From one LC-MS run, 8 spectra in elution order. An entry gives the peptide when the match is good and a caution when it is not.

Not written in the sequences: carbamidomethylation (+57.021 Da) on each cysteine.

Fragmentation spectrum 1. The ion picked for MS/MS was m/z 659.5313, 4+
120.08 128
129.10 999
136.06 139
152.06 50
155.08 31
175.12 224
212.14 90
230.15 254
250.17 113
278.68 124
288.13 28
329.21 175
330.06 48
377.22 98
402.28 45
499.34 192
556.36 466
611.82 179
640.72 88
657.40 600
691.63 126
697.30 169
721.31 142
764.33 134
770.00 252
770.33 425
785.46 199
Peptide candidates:
#1 TKFAS[Phospho]DDEHDEHDENGATGPVKR 85%
#2 something else 15%
Assigned peaks:
120.08 → F immonium
155.08 → internal GP
175.12 → y1
212.14 → b2-H2O
230.15 → b2
250.17 → y4^2
278.68 → y5^2
329.21 → y6^2
377.22 → b3
402.28 → y3
499.34 → y4
556.36 → y5
657.40 → y6
785.46 → y8

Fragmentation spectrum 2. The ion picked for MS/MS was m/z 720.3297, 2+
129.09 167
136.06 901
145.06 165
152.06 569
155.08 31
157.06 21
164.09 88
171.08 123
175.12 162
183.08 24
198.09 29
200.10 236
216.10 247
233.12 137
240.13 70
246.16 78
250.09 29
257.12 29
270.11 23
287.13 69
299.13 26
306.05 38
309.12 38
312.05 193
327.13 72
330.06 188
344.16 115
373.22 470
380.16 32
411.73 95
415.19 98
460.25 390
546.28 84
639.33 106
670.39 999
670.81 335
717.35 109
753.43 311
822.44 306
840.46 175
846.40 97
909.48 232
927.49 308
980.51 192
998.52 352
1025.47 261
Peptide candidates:
#1 SGAQASST[Phospho]PLSPTR 95%
Assigned peaks:
145.06 → b2
175.12 → y1
198.09 → b3-H2O
200.10 → internal AQ
216.10 → b3
257.12 → internal GAQ
287.13 → internal QAS
327.13 → b4-NH3
344.16 → b4
373.22 → y3
415.19 → b5
460.25 → y4
670.39 → y6
753.43 → y7-H3PO4
840.46 → y8-H3PO4
927.49 → y9-H3PO4
998.52 → y10-H3PO4
1025.47 → y9

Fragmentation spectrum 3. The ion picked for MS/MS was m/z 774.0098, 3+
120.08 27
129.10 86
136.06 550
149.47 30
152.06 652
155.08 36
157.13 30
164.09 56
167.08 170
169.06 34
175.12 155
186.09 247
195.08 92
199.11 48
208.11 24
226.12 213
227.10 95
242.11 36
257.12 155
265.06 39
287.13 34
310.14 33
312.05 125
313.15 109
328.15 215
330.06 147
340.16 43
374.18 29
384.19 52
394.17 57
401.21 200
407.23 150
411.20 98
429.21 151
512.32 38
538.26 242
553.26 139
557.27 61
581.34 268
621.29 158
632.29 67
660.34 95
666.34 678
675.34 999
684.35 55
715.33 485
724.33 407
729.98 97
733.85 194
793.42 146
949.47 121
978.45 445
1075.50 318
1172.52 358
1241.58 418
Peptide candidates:
#1 GQAATPETPQPS[Phospho]PPGGSGSEPYK 90%
Assigned peaks:
129.10 → y1-H2O
169.06 → b2-NH3
186.09 → b2
257.12 → b3
310.14 → internal TPE-H2O
328.15 → internal TPE
401.21 → a5
407.23 → y3
411.20 → b5-H2O
429.21 → b5
538.26 → y11^2
553.26 → internal PETPQ
621.29 → y13-H3PO4^2
733.85 → y15-H3PO4^2
978.45 → y10
1075.50 → y11
1241.58 → y13-H3PO4

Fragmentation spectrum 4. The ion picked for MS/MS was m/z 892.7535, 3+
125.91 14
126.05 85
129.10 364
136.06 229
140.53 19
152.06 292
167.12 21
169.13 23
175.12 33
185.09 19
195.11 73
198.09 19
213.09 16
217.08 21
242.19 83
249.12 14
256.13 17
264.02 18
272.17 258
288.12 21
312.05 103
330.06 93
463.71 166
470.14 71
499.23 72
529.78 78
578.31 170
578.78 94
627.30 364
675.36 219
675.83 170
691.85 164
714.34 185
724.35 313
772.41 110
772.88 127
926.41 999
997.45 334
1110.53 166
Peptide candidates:
#1 LKPSASFGS[Phospho]PVQSEALAPDSMSHPR 40%
#2 LKPSASFGSPVQS[Phospho]EALAPDSMSHPR 20%
#3 LKPSAS[Phospho]FGSPVQSEALAPDSMSHPR 15%
#4 LKPS[Phospho]ASFGSPVQSEALAPDSMSHPR 15%
The fragments leave the site open.
Assigned peaks (top candidate):
175.12 → y1
185.09 → internal PS
213.09 → internal PD
217.08 → internal SE
242.19 → b2
256.13 → internal PSA
272.17 → y2
288.12 → internal SEA
463.71 → y8^2
499.23 → y9^2
627.30 → y5
714.34 → y6
926.41 → y8
997.45 → y9
1110.53 → y10

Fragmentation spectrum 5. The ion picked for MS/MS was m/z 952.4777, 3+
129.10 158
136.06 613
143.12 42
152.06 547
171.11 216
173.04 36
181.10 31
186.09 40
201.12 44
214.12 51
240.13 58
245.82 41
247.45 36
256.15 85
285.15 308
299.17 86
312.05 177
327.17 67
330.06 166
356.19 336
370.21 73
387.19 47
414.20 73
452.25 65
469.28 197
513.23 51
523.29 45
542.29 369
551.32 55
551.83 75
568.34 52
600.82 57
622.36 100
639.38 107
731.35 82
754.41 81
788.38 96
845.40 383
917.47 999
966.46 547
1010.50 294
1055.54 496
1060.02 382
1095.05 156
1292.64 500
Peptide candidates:
#1 VAVNALAVGEPGTASKPAS[Phospho]PIGGPTQEEK 90%
Assigned peaks:
129.10 → y1-H2O
143.12 → a2
171.11 → b2
186.09 → internal NA
214.12 → internal VN
285.15 → internal AVN
299.17 → internal NAL
327.17 → internal PTQ
356.19 → internal AVNA
370.21 → internal NALA
387.19 → y3-H2O
414.20 → y8-H2O^2
542.29 → internal PGTASK
551.32 → b6-NH3
568.34 → b6
622.36 → b7-NH3
639.38 → b7
731.35 → y6
788.38 → y7
845.40 → y8
917.47 → y19-H3PO4^2
966.46 → y19^2
1010.50 → y21-H3PO4^2
1055.54 → y10
1060.02 → y22-H3PO4^2
1292.64 → y13-H3PO4

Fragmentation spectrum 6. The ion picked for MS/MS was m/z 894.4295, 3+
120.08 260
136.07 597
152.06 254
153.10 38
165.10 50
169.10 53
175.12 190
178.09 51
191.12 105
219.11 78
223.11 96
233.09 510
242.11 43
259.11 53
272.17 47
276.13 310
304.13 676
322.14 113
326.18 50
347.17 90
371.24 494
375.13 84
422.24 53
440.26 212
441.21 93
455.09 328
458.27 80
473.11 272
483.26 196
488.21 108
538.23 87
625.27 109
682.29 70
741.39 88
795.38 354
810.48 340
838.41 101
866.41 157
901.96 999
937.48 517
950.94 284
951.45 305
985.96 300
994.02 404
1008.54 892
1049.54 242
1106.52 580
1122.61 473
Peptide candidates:
#1 YSAFQLAPFQDHGLPAVSVDS[Phospho]PVR 70%
#2 YSAFQLAPFQDHGLPAVS[Phospho]VDSPVR 20%
The fragments leave the site open.
Assigned peaks (top candidate):
120.08 → F immonium
136.07 → Y immonium
169.10 → internal AP
175.12 → y1
191.12 → internal AF-CO
219.11 → internal AF
223.11 → a2
233.09 → b2-H2O
276.13 → internal FQ
304.13 → b3-H2O
322.14 → b3
347.17 → internal AFQ
371.24 → y3
440.26 → y4-H3PO4
488.21 → internal PFQD
538.23 → y4
625.27 → internal PFQDH
682.29 → internal PFQDHG
741.39 → y7-H3PO4
901.96 → y17-H3PO4^2
937.48 → y18-H3PO4^2
950.94 → y17^2
994.02 → y19-H3PO4^2
1008.54 → y10-H3PO4
1106.52 → y10

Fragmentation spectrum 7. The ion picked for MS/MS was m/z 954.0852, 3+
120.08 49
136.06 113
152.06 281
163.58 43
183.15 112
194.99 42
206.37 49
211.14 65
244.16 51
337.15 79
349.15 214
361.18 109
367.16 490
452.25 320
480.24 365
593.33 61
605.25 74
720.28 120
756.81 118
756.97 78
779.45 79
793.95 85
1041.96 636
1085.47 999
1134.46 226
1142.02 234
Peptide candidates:
#1 [Gln->pyro-Glu]-QASPLISPLLNDQACPRT[Phospho]DDEDEGR 85%
#2 [Gln->pyro-Glu]-QASPLIS[Phospho]PLLNDQACPRTDDEDEGR 5%
The fragments leave the site open.
Assigned peaks (top candidate):
183.15 → internal PL-CO
211.14 → internal PL
349.15 → b4-H2O
361.18 → y3
367.16 → b4
452.25 → a5
480.24 → b5
593.33 → b6
605.25 → y5
720.28 → y6
1041.96 → y18-H3PO4^2
1085.47 → y19-H3PO4^2
1134.46 → y19^2
1142.02 → y20-H3PO4^2

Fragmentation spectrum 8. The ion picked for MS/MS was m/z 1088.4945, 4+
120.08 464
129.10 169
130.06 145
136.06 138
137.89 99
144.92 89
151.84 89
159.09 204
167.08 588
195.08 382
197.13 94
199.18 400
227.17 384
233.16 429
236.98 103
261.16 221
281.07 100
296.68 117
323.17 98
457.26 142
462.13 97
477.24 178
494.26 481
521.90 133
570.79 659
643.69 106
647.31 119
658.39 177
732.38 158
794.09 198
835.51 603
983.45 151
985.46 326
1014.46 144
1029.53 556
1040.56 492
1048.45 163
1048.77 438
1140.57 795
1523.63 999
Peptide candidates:
#1 LITEPPQATLWS[Phospho]PSMVCGMTTPPTS[Phospho]PGNVPPDLSHPYSK 25%
#2 LITEPPQATLWS[Phospho]PSMVCGMTTPPT[Phospho]SPGNVPPDLSHPYSK 5%
#3 LITEPPQAT[Phospho]LWSPSMVCGMTTPPTS[Phospho]PGNVPPDLSHPYSK 5%
#4 LITEPPQATLWSPSMVCGMTT[Phospho]PPTS[Phospho]PGNVPPDLSHPYSK 5%
#5 something else 60%
The fragments leave the site open.
Assigned peaks (top candidate):
129.10 → y1-H2O
159.09 → W immonium
199.18 → a2
227.17 → b2
323.17 → internal PPQ
457.26 → b4
494.26 → y4
570.79 → y10^2
647.31 → internal PPDLSH
985.46 → y18^2
1140.57 → y10

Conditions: The biological material was derived from Homo sapiens. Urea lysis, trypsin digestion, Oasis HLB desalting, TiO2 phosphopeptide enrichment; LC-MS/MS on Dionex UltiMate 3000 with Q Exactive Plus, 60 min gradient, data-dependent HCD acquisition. The sample: material: cancer cell line. The digestion used trypsin. The instrument used was Q Exactive Plus.